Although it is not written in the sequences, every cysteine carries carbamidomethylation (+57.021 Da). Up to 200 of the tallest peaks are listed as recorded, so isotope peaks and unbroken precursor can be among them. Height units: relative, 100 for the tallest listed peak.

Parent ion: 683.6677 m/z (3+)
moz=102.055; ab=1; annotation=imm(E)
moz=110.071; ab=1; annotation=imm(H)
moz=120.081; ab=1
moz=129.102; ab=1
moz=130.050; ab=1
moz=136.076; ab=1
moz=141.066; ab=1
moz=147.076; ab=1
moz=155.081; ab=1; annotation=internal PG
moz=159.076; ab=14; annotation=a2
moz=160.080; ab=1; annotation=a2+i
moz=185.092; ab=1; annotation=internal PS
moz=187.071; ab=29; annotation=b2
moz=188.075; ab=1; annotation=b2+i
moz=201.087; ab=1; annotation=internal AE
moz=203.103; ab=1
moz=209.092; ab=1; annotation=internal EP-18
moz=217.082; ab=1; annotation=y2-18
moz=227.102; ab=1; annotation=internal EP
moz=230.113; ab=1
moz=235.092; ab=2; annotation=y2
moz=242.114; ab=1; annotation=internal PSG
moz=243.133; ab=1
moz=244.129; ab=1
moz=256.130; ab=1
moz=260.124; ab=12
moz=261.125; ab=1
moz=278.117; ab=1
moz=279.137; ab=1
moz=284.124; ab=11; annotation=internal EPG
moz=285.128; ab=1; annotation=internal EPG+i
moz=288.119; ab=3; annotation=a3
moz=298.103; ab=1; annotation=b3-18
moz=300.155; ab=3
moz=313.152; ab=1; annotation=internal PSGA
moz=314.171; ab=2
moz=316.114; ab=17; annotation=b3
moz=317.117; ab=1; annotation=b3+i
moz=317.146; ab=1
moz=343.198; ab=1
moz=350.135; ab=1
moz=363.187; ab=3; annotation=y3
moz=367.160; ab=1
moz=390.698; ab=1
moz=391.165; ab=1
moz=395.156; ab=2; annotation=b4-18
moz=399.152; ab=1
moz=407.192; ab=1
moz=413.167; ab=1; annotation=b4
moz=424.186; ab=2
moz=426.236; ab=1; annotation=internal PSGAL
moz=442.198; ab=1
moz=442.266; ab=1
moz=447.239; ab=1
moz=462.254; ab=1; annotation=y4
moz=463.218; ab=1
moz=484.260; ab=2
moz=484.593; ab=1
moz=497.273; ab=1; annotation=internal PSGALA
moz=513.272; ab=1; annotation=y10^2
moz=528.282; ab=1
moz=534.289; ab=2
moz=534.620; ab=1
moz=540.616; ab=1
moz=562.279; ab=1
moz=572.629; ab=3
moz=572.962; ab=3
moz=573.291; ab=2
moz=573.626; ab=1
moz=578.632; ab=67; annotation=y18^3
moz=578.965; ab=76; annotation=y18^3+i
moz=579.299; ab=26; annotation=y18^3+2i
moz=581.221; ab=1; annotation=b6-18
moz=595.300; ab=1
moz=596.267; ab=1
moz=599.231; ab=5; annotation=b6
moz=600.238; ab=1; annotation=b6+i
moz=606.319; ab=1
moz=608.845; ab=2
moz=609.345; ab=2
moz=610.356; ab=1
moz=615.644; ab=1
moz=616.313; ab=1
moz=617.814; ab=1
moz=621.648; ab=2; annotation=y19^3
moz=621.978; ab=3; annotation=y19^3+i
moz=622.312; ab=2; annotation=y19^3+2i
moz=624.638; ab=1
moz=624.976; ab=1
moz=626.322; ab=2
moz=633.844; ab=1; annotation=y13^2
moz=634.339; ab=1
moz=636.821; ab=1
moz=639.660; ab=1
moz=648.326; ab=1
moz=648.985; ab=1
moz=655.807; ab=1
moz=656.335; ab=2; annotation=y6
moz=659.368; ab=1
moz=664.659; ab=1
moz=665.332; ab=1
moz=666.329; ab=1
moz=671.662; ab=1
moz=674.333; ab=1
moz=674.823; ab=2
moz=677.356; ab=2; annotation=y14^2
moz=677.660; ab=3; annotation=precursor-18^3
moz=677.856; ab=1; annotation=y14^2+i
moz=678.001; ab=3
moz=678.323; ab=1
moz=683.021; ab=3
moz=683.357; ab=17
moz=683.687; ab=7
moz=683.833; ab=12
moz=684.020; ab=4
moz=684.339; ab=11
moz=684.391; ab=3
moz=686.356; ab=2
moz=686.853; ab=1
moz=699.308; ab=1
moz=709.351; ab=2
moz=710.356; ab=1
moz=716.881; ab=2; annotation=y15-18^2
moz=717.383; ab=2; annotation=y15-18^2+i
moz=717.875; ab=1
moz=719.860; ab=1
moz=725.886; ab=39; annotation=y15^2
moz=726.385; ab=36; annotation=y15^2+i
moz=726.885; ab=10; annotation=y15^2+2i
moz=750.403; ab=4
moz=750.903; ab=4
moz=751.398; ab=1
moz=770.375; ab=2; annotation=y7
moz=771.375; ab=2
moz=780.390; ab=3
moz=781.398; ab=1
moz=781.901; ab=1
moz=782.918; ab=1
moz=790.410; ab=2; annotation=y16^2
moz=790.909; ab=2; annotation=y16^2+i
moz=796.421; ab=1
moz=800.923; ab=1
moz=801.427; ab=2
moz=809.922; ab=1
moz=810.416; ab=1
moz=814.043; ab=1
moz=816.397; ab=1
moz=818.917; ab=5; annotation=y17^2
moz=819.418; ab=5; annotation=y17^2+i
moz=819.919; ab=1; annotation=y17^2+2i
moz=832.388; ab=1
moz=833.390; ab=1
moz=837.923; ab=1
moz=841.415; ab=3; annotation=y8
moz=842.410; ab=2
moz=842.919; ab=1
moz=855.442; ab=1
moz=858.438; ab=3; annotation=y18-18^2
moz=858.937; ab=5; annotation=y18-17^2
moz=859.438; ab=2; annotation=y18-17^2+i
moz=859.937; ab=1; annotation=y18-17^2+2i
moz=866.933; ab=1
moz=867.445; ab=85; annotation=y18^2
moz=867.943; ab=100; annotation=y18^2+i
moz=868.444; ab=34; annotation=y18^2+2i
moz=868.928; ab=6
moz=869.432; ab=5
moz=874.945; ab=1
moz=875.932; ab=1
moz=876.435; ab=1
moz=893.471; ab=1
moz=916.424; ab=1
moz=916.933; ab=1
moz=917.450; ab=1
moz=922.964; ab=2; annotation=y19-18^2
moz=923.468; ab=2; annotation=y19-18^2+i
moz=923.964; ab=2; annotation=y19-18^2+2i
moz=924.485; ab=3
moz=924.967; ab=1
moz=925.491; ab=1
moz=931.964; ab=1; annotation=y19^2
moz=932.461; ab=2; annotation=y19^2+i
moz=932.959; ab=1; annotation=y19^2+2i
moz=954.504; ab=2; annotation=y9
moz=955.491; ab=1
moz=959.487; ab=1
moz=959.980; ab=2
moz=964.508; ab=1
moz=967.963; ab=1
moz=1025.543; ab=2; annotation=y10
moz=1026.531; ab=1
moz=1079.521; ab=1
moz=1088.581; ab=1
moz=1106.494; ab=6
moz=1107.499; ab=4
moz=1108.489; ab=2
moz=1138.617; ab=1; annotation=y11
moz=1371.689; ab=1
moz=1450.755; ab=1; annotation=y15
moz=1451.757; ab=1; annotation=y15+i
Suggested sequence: DAEPGEPSGALALANGHVKTD (prob. 0.99)
Elemental formula: C86H137N25O33 | Monoisotopic mass: 2047.9811 Da | Mass error: +0.1 ppm | Explained intensity: 74% | Cleavages seen: 16 of 20

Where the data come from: Experimental condition: run type: standard. The peptide ions were fragmented by HCD. Source: synthetic peptides.